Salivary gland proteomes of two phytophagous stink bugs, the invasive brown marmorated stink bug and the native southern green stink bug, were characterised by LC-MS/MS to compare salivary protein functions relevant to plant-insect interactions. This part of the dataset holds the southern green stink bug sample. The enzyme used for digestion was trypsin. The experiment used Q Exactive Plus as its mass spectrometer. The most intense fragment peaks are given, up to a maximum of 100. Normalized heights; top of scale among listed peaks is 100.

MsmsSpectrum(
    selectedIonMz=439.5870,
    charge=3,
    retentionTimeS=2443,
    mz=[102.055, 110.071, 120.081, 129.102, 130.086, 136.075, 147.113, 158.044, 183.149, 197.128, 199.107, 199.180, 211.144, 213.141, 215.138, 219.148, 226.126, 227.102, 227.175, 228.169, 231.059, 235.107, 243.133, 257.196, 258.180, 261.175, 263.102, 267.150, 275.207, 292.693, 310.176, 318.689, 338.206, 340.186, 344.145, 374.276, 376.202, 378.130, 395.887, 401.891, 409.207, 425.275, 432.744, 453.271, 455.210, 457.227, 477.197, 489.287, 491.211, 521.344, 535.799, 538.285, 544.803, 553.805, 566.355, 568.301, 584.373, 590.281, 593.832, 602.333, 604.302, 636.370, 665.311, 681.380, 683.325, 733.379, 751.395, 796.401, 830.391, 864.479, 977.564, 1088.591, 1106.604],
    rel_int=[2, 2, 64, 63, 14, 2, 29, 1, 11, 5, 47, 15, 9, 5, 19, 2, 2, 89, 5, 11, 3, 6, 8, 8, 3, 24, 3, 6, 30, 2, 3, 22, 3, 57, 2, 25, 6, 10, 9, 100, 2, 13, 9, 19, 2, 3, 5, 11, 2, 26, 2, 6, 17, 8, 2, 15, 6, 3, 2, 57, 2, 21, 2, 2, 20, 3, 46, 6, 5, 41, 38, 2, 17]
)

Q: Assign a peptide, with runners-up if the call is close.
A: IPELIDDFVKK
Reliability: almost certain

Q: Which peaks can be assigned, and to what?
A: [(147.113, "y1"), (275.207, "y2"), (374.276, "y3"), (521.344, "y4"), (261.175, "y4²⁺"), (636.370, "y5"), (318.689, "y5²⁺"), (751.395, "y6"), (376.202, "y6²⁺"), (864.479, "y7"), (432.744, "y7²⁺"), (977.564, "y8"), (489.287, "y8²⁺"), (1106.604, "y9"), (553.805, "y9²⁺"), (602.333, "y10²⁺"), (401.891, "y10³⁺"), (211.144, "b2"), (340.186, "b3"), (453.271, "b4"), (566.355, "b5"), (681.380, "b6"), (796.401, "b7"), (129.102, "y1-H2O"), (130.086, "y1-NH3"), (257.196, "y2-H2O"), (258.180, "y2-NH3"), (310.176, "y5-NH3²⁺"), (1088.591, "y9-H2O"), (544.803, "y9-H2O²⁺"), (183.149, "a2"), (425.275, "a4"), (199.107, "internal PE-CO"), (199.180, "internal LI-CO"), (215.138, "internal EL-CO"), (227.102, "internal PE"), (227.175, "internal LI"), (228.169, "internal VK"), (231.059, "internal DD"), (235.107, "internal DF-CO"), (243.133, "internal EL"), (263.102, "internal DF"), (344.145, "internal IDD"), (378.130, "internal DDF"), (457.227, "internal LIDD"), (477.197, "internal DDFV"), (491.211, "internal IDDF"), (568.301, "internal PELID"), (683.325, "internal PELIDD"), (102.055, "immonium E"), (120.081, "immonium F")]